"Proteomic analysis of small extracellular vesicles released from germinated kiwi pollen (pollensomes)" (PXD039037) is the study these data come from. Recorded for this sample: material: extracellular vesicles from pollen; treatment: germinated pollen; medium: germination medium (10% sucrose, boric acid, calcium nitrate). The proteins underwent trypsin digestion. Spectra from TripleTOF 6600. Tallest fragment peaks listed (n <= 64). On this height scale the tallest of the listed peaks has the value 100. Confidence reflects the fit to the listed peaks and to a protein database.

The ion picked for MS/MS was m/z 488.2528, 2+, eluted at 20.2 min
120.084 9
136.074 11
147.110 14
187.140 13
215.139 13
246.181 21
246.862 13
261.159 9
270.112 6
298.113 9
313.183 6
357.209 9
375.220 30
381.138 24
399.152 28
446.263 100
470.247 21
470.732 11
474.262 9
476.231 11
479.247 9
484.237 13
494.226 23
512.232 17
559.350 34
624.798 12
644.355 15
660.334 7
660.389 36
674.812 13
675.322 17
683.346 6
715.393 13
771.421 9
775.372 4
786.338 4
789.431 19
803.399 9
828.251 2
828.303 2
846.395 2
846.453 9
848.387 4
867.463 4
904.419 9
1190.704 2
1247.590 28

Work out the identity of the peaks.
147.110	y1 +K
246.181	y2 +V
375.220	y3 +E
446.263	y4 +A
559.350	y5 +L
660.389	y6 +T
789.431	y7 +E
846.453	y8 +G
357.209	y3-18
771.421	y7-18
399.152	b4-18
512.232	b5-18
479.247	precursor-18(2+)
215.139	TL internal

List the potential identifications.
- EGETLAEVK, high